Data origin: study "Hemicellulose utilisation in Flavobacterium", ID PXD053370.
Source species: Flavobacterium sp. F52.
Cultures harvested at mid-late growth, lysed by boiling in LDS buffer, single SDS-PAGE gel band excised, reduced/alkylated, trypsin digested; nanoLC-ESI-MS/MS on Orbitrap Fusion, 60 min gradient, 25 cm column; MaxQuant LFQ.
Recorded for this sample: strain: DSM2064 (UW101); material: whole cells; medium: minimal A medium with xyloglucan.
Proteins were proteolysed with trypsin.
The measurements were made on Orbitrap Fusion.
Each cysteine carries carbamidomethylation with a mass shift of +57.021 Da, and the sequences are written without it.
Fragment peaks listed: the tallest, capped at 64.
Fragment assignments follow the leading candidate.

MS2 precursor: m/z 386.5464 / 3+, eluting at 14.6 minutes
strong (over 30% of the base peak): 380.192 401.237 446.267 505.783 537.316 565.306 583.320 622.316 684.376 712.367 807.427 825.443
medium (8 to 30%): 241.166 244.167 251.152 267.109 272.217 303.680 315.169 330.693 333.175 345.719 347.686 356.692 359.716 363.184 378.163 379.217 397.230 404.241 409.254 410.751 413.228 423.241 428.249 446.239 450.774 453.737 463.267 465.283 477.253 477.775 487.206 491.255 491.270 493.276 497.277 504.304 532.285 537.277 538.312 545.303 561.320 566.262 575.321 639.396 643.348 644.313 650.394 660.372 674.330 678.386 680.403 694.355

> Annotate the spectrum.
712.37 (b6), 380.19 (int LEH), 825.44 (y7), 565.31 (y5-18), 505.78 (y9^2+), 807.43 (y7-18), 446.27 (y4), 583.32 (y5), 684.38 (a6), 333.18 (y3), 413.23 (b7^2+), 493.28 (int LEHI), 575.32 (b5), 347.69 (b6-18^2+), 428.25 (y4-18), 694.36 (b6-18), 356.69 (b6^2+), 315.17 (y3-18), 497.28 (y9-17^2+)

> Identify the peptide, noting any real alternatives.
FGKLEHIEGK, 99%

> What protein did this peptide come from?
Acriflavin resistance protein (NU08_0840, A0A444W2T2, Flavobacterium anhuiense), residues 488 to 497 (other genes whose proteins hold it: 1).

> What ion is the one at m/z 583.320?
The signal at m/z 583.320 corresponds to y5, namely the last 5 residues (HIEGK), charge 1+.

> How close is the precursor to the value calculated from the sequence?
Against the calculated m/z of 386.5486, the error is -5.8 ppm.

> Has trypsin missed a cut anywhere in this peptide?
1 found, after K3.